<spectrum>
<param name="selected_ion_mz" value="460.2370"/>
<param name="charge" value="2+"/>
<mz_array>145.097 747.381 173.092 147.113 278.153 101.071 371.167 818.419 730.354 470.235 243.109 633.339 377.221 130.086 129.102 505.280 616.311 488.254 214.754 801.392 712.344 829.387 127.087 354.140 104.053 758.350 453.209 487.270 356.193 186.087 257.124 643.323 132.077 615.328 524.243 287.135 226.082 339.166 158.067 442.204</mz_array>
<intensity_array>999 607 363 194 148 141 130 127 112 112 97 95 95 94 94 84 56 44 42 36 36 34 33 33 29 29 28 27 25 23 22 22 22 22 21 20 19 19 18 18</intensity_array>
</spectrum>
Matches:
1. TANQQVMK | 99%
Modified residues: none
Molecular formula: C37H66N12O13S
Precursor error: +0.2 ppm
Explained intensity: 91%
Species: Synechocystis sp.
Order not fixed by the main ion series: none
Peak annotations: 101.071 -> imm Q, 104.053 -> imm M, 129.102 -> y1-H2O, 130.086 -> y1-NH3, 145.097 -> a2, 147.113 -> y1, 173.092 -> b2, 186.087 -> internal AN, 243.109 -> internal NQ, 257.124 -> internal QQ, 278.153 -> y2, 287.135 -> b3, 356.193 -> internal QQV, 371.167 -> internal NQQ, 377.221 -> y3, 442.204 -> internal ANQQ, 470.235 -> internal NQQV, 487.270 -> y4-H2O, 488.254 -> y4-NH3, 505.280 -> y4, 616.311 -> y5-NH3, 633.339 -> y5, 730.354 -> y6-NH3, 747.381 -> y6, 801.392 -> y7-NH3, 818.419 -> y7

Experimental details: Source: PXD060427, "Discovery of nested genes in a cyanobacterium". This one is from Synechocystis sp. PCC 6803. Sample conditions: strain: PCC 6803 wild type; material: cells; genotype: wild type carrying rhamnose-inducible FLAG-tagged protein plasmid; medium: CD medium, high-density cultivation; time: 24 h after rhamnose induction; extract: anti-FLAG co-immunoprecipitation eluate. Proteins were cut into peptides with trypsin. Spectra from Q Exactive HF. The software merged each recognised isotope cluster into one peak at charge 1.